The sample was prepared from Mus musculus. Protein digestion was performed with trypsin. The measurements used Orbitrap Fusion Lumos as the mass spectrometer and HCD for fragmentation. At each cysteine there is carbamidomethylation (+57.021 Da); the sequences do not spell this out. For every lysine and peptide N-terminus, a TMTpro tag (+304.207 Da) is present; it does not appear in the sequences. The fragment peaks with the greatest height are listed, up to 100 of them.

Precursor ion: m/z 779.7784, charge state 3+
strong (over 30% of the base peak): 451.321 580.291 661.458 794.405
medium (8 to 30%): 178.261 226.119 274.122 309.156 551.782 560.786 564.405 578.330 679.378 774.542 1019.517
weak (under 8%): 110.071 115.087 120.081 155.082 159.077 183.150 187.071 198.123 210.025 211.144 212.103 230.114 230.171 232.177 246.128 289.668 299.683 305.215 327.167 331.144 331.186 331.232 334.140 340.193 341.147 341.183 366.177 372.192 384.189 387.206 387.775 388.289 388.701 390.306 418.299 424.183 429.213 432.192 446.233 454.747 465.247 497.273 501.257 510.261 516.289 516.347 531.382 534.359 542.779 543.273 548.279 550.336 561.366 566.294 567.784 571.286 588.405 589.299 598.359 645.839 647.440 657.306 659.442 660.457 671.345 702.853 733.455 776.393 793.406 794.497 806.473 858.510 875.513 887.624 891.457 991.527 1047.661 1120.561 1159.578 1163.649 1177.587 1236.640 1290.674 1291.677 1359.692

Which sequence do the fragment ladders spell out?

From precursor m/z 779.7784 and charge 3+, the neutral mass comes to 2336.313 Da.

y ions read from the C-terminal end; the starting point is water plus a proton (19.018):
y1 451.321: +432.303 = K(+304.21)
y2 564.405: +113.084 = L/I
y3 661.458: +97.053 = P
y4 774.542: +113.084 = L/I
y5 887.624: +113.082 = L/I
y6 1047.661: +160.037 = C(+57.02)
Last y ion to whole peptide (MH+): 1289.66 = an unassigned stretch

b series, N-terminal end first, starting from the mass of a proton (1.007):
b1 465.247: +464.240 = C(+57.02) with the terminal +304.21
b2 578.330: +113.083 = L/I
b3 679.378: +101.048 = T
b4 794.405: +115.027 = D
b5 891.457: +97.052 = P
b6 1019.517: +128.060 = Q
b7 1120.561: +101.044 = T
b8 1177.587: +57.026 = G
b9 1290.674: +113.087 = L/I

Spectrum assigned to CITDPQTGLCLLPLK (calc. 2336.309 Da). The steps do not tell L from I, so the letters chosen there are not shown by the ladders.

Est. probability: 0.99
Fragment ions:
  159.077 internal TG
  183.150 internal LP-CO
  198.123 internal PQ-CO
  211.144 internal LP
  212.103 internal QT-H2O
  226.119 internal PQ
  230.114 internal QT
  246.128 internal LC-CO
  274.122 internal LC
  305.215 cleaved tag
  309.156 internal PQT-H2O
  327.167 internal PQT
  331.144 internal GLC
  331.232 y_3^2+
  341.147 internal DPQ
  384.189 internal PQTG
  387.206 internal LCL
  387.775 y_4^2+
  432.192 internal TGLC
  451.321 y_1
  465.247 b_1
  497.273 internal PQTGL
  550.336 a_2
  564.405 y_2
  578.330 b_2
  657.306 internal PQTGLC
  661.458 y_3
  679.378 b_3
  774.542 y_4
  776.393 b_4-H2O
  794.405 b_4
  887.624 y_5
  891.457 b_5
  991.527 a_6
  1019.517 b_6
  1047.661 y_6
  1120.561 b_7
  1159.578 b_8-H2O
  1177.587 b_8
  1290.674 b_9
  1291.677 b_9 isotope